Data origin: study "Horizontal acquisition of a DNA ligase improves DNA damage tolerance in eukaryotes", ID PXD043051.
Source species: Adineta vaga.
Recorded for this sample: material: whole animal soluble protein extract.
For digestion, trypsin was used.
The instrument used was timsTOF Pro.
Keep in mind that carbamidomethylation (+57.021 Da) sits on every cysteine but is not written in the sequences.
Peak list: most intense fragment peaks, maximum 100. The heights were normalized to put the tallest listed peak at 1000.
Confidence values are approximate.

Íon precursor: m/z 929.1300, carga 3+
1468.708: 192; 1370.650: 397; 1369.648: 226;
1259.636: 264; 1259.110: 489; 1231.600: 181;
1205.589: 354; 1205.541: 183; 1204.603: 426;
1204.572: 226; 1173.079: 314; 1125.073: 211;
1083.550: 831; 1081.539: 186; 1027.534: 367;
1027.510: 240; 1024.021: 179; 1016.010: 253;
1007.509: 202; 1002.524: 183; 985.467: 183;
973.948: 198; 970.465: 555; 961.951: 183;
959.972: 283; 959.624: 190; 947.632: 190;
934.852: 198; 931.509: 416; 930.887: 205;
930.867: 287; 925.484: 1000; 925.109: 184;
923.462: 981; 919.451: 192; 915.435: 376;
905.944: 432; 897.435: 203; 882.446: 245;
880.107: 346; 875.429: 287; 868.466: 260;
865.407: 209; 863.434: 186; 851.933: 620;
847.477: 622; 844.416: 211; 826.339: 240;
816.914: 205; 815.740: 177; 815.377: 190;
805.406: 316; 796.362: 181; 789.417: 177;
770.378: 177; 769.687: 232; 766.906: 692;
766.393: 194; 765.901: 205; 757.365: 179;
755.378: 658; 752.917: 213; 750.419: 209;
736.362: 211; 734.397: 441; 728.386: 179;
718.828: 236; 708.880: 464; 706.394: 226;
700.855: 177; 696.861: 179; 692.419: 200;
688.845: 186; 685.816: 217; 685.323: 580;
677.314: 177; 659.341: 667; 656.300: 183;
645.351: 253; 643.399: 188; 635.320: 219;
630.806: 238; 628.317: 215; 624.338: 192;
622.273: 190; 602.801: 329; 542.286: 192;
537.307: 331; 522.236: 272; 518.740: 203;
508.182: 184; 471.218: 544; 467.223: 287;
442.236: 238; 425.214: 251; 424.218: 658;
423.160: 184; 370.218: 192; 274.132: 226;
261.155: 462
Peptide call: VIKDFMIQGGDIVNGDGTGLMSIYGGK
Reliability: very high, 99%
Also possible: none found
Mods: none; Elemental formula: C122H197N31O39S2; Monoisotopic mass: 2784.3826 Da; Error: -5.2 ppm; Intensity explained: 42%; Backbone bonds with an ion: 15 of 26; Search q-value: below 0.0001; Observed mass: 2784.368 Da; Stretches of unproven order: V1-M6, G9-D11, G15-D16, G17-T18, G25-K27
Assigned peaks:
261.155  y(3)
424.218  y(4)
522.236  internal KDFM
537.307  y(5)
542.286  y(11)^2
602.801  b(11)^2
624.338  y(6)
659.341  b(12)^2
685.323  y(14)^2
706.394  a(6)
708.880  b(13)^2
734.397  b(6)
755.378  y(7)
765.901  b(14)^2
847.477  b(7)
851.933  b(16)^2
868.466  y(8)
897.435  y(19)-NH3^2
905.944  y(19)^2
923.462  precursor-NH3^3
925.484  y(9)
1007.509  b(20)-NH3^2
1016.010  b(20)^2
1081.539  b(21)^2
1083.550  y(11)
1125.073  b(22)^2
1173.079  b(23)-NH3^2
1204.603  b(11)
1369.648  y(14)
1468.708  y(15)